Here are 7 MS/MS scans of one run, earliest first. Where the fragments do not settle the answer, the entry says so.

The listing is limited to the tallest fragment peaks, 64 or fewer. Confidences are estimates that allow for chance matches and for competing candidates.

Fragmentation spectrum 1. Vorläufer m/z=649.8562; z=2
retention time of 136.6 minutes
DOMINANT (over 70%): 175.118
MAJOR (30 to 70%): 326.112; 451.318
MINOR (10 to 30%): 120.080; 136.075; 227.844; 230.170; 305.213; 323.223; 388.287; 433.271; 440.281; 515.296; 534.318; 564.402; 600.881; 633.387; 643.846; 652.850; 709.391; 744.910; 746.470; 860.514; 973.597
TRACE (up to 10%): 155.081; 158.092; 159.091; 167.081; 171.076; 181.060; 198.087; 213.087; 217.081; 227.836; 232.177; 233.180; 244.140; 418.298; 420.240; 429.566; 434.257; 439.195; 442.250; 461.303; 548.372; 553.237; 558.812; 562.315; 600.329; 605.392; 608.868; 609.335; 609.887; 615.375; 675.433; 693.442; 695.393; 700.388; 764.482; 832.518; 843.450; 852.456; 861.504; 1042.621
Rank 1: (tmtpro)-QTVINIC(triox)R
Conf.: highly likely
Calculated monoisotopic mass: 1297.6985 Da
Matched intensity: 40%
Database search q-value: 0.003
Neutral mass: 1297.698 Da
Annotation: 175.118 y1; 326.112 y2; 439.195 y3; 553.237 y4; 433.271 b1; 534.318 b2; 633.387 b3; 746.470 b4; 860.514 b5; 973.597 b6; 158.092 y1-NH3; 615.375 b3-H2O; 605.392 a3; 832.518 a5; 305.213 cleaved tag

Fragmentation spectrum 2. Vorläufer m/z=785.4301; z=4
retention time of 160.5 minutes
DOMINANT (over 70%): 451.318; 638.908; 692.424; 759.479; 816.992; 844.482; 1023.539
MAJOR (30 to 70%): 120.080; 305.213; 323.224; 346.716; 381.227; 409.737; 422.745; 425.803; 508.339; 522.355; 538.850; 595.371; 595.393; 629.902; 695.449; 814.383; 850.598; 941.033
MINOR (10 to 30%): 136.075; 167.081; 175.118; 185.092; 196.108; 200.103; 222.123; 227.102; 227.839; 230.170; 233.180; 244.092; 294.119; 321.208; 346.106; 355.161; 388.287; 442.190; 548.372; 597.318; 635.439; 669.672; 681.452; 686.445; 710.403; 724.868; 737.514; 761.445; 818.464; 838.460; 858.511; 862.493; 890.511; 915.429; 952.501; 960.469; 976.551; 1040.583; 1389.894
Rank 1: (tmtpro)-K(tmtpro)IPEISIQDM(ox)TAQVTS(ph)PSGK(tmtpro)
Conf.: almost certain
Calculated monoisotopic mass: 3137.6865 Da
Matched intensity: 58%
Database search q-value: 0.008
Neutral mass: 3137.691 Da
Annotation: 451.318 y1; 508.339 y2; 595.371 y3; 692.424 y4; 346.716 y4^2+; 960.469 y6; 737.514 b1; 850.598 b2; 425.803 b2^2+; 538.850 b4^2+; 595.393 b5^2+; 638.908 b6^2+; 1389.894 b7; 695.449 b7^2+; 759.479 b8^2+; 816.992 b9^2+; 890.511 b10^2+; 941.033 b11^2+; 976.551 b12^2+; 1040.583 b13^2+; 761.445 y5-H3PO4; 381.227 y5-H3PO4^2+; 862.493 y6-H3PO4; 629.902 b6-H2O^2+; 686.445 b7-H2O^2+; 167.081 int. PS-H2O; 185.092 int. PS; 200.103 int. AQ; 227.102 int. PE; 244.092 int. QD; 305.213 cleaved tag

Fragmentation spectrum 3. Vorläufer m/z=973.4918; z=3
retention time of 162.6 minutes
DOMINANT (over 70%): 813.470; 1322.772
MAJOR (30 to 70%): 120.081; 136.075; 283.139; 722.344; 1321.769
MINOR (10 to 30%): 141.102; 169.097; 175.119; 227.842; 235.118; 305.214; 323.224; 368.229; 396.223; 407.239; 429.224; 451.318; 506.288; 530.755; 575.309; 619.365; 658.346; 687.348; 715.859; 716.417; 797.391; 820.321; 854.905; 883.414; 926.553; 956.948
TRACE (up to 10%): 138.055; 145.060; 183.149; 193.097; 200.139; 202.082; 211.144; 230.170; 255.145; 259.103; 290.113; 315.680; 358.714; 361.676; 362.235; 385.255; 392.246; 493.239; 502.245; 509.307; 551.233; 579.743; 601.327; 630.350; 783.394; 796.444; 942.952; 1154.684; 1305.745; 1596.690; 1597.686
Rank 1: (tmtpro)-SNS(ph)M(ox)PTTGYSAVPANIIPPPHPLR with an M+1 precursor
Conf.: highly likely
Calculated monoisotopic mass: 2916.4530 Da
Matched intensity: 66%
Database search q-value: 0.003
Neutral mass: 2917.454 Da (M+1 peak)
Annotation: 175.119 y1; 385.255 y3; 619.365 y5; 716.417 y6; 358.714 y6^2+; 813.470 y7; 407.239 y7^2+; 926.553 y8; 1321.769 y12; 392.246 b1; 506.288 b2; 820.321 b4; 1596.690 b12; 368.229 y3-NH3; 796.444 y7-NH3; 575.309 b3-H3PO4; 722.344 b4-H3PO4; 141.102 int. PA-CO; 169.097 int. PA; 183.149 int. IP-CO; 211.144 int. IP; 235.118 int. PH; 283.139 int. PAN; 396.223 int. PANI; 429.224 int. PPPH; 509.307 int. PANII; 136.075 imm. Y; 305.214 cleaved tag; 1322.772 y12 isotope; 1597.686 b12 isotope

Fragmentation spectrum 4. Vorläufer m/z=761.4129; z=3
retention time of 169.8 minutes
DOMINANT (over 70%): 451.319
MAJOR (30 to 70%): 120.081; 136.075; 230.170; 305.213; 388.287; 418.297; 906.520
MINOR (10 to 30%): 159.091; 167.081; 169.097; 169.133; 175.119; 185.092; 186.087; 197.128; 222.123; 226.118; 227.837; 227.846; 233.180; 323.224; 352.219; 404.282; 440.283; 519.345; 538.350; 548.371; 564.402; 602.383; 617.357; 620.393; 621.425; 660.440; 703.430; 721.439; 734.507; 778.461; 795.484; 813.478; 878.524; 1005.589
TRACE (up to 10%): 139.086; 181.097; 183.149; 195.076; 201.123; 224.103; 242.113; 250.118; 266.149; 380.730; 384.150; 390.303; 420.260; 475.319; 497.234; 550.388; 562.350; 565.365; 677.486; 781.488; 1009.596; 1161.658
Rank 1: (tmtpro)-LTTTGQVTS(ph)PVK(tmtpro)GASF
Conf.: highly likely
Other candidates: (tmtpro)-LTTTGQVT(ph)SPVK(tmtpro)GASF (less likely)
Same sequence; the site is what is uncertain.
Calculated monoisotopic mass: 2281.2216 Da
Matched intensity: 32%
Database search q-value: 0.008
Neutral mass: 2281.217 Da
Annotation under the best match: 813.478 y5; 1009.596 y7; 418.297 b1; 519.345 b2; 620.393 b3; 721.439 b4; 778.461 b5; 906.520 b6; 1005.589 b7; 602.383 b3-H2O; 703.430 b4-H2O; 390.303 a1; 878.524 a6; 120.081 imm. F; 305.213 cleaved tag

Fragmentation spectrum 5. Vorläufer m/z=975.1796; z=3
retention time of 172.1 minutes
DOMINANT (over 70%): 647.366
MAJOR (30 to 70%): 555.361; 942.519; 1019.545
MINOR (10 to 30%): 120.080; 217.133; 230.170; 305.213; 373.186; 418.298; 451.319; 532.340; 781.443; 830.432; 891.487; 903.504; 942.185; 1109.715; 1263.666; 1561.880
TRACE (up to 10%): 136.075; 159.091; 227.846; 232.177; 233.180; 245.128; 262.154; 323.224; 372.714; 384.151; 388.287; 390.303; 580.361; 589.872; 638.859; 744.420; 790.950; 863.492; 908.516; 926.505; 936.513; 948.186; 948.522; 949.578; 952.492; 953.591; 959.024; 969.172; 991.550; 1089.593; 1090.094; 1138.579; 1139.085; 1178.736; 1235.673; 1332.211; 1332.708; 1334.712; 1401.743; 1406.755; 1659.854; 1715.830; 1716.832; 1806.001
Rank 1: (tmtpro)-LNDPFQPFPGNDS(ph)PK(tmtpro)EK(tmtpro) with an M+1 precursor
Conf.: almost certain
Calculated monoisotopic mass: 2921.5146 Da
Matched intensity: 81%
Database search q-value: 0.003
Neutral mass: 2922.517 Da (M+1 peak)
Annotation: 451.319 y1; 580.361 y2; 1109.715 y4; 555.361 y4^2+; 638.859 y5^2+; 1659.854 y9; 830.432 y9^2+; 952.492 y11^2+; 1138.579 y14^2+; 418.298 b1; 532.340 b2; 647.366 b3; 744.420 b4; 891.487 b5; 1019.545 b6; 1263.666 b8; 1178.736 y5-H3PO4; 589.872 y5-H3PO4^2+; 1561.880 y9-H3PO4; 781.443 y9-H3PO4^2+; 1806.001 y11-H3PO4; 903.504 y11-H3PO4^2+; 1089.593 y14-H3PO4^2+; 1715.830 b13-H3PO4; 390.303 a1; 863.492 a5; 991.550 a6; 1235.673 a8; 942.185 p-H3PO4^3+; 969.172 p-NH3^3+; 217.133 int. PF-CO; 245.128 int. PF; 373.186 int. PFQ; 384.151 int. PGND; 120.080 imm. F; 305.213 cleaved tag; 942.519 p-H3PO4^3+ isotope; 1090.094 y14-H3PO4^2+ isotope; 1139.085 y14^2+ isotope; 1716.832 b13-H3PO4 isotope

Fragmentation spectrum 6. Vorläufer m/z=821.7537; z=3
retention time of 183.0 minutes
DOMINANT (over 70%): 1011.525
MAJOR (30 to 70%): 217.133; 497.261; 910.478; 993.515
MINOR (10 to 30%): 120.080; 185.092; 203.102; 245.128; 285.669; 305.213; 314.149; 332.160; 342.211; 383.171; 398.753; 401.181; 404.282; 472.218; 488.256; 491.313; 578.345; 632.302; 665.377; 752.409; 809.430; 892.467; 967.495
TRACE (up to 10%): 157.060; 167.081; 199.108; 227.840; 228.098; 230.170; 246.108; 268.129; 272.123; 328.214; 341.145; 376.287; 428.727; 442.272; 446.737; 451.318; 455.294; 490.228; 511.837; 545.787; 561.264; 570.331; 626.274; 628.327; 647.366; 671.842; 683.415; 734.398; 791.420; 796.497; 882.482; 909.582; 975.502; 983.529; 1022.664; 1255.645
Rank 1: (tmtpro)-HQILLLASQNADLPTSSS(ph)PS
Conf.: about even
Other candidates: (tmtpro)-HQILLLASQNADLPTSS(ph)SPS (less likely); (tmtpro)-HQILLLASQNADLPTS(ph)SSPS (less likely); (tmtpro)-HQILLLASQNADLPT(ph)SSSPS (less likely)
Same sequence; the site is what is uncertain.
Neutral mass: 2462.239 Da
Annotation under the best match: 203.102 y2; 442.272 b1; 570.331 b2; 285.669 b2^2+; 683.415 b3; 342.211 b3^2+; 796.497 b4; 398.753 b4^2+; 909.582 b5; 455.294 b5^2+; 1022.664 b6; 511.837 b6^2+; 185.092 y2-H2O; 272.123 y3-H3PO4; 305.213 cleaved tag

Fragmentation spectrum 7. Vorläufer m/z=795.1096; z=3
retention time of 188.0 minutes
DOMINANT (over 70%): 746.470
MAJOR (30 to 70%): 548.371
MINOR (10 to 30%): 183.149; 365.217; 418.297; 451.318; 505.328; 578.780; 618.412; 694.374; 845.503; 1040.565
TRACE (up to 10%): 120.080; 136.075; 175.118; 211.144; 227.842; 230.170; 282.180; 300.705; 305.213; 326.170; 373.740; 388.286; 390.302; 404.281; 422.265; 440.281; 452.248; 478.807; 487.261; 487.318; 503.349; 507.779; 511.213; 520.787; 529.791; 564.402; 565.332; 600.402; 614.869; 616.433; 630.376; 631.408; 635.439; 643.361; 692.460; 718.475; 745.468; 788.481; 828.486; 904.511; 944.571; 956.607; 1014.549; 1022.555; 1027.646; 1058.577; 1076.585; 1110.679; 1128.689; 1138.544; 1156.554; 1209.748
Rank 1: (tmtpro)-ISLQPIATVPN(deam)GGT(ph)TPK(tmtpro)
Conf.: highly likely
Calculated monoisotopic mass: 2382.3057 Da
Matched intensity: 60%
Neutral mass: 2382.307 Da
Annotation: 451.318 y1; 548.371 y2; 1156.554 y8; 578.780 y8^2+; 418.297 b1; 505.328 b2; 618.412 b3; 746.470 b4; 956.607 b6; 1027.646 b7; 1128.689 b8; 631.408 y3-H2O; 1058.577 y8-H3PO4; 1138.544 y8-H2O; 529.791 y8-H3PO4^2+; 487.318 b2-H2O; 600.402 b3-H2O; 1110.679 b8-H2O; 1209.748 b9-H2O; 390.302 a1; 718.475 a4; 183.149 int. PI-CO; 211.144 int. PI; 282.180 int. PIA; 305.213 cleaved tag

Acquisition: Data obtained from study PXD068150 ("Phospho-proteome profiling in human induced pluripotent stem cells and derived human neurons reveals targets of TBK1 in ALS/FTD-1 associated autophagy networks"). Sample origin: Homo sapiens. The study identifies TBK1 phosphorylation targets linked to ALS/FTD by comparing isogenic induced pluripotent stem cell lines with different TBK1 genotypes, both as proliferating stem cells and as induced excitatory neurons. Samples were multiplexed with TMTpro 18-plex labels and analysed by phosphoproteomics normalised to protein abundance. Cell pellets lysed in guanidine HCl, reduced, alkylated, LysC/trypsin digested, TMTpro 18-plex labelled and pooled; TiO2 phosphopeptide enrichment with flow-through kept; high-pH reversed-phase fractionation; Orbitrap LC-MS/MS with HCD MS2. Conditions of this sample: method: TMTpro 18-plex, Orbitrap HCD MS2. Digestion of the proteins employed trypsin. The fragmentation method was HCD.